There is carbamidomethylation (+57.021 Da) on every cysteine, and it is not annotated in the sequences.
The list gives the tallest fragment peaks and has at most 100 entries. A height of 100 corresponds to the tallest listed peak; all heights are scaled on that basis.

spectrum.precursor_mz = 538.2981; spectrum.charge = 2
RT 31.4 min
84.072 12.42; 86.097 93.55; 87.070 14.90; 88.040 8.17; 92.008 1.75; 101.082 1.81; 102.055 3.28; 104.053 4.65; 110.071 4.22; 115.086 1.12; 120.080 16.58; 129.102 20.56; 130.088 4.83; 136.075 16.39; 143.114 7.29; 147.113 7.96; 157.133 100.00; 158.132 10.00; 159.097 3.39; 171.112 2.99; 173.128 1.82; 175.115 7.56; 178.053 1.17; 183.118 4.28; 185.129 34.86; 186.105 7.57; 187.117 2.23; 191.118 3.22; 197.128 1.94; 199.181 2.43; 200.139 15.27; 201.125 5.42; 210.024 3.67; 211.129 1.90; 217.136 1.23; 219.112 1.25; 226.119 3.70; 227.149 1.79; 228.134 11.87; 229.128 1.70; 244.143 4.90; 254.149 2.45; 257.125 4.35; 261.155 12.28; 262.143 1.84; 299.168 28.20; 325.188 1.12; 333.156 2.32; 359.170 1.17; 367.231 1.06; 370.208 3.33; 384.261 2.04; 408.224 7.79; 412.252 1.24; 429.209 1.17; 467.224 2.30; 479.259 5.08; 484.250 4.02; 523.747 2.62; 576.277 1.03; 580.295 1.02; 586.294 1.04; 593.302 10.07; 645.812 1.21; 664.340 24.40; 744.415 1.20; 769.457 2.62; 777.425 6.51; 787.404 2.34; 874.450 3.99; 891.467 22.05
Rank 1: AINLANAFNK
Estimated confidence: high
Precursor mass error: -0.5 ppm
Bonds covered: 8 of 9
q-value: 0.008
Measured neutral mass: 1074.582 Da
Cleavage: one end was not made by the enzyme
Annotated peaks: 157.133 a2; 86.097 imm. L/I; 185.129 b2; 299.168 b3; 664.340 y6; 891.467 y8; 129.102 y1-H2O; 120.080 imm. F; 200.139 int IN-CO; 261.155 y2; 228.134 int IN; 593.302 y5; 147.113 y1; 408.224 y3; 777.425 y7; 479.259 y4; 130.088 y1-NH3; 257.125 int ANA; 874.450 y8-NH3; 370.208 int LANA; 191.118 int AF-CO; 333.156 int NAF; 384.261 a4; 219.112 int AF; 412.252 b4; 576.277 y5-NH3

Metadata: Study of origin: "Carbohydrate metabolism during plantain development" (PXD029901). Sample origin: Musa AAB Group. Fruit pulp proteomes of two plantain banana cultivars were followed from bunch emergence to maturity to study starch and sugar synthesis and breakdown. Five plants per cultivar were sampled repeatedly, one fruit per plant, at successive weeks after bunch emergence (6 to 12 weeks analysed by proteomics), combined with metabolite quantification and flux modelling. Conditions of this sample: material: fruit pulp; extract: phenol extraction, ammonium acetate precipitation, tryptic digest. The digest was prepared with trypsin. Note that the instrument was Q Exactive.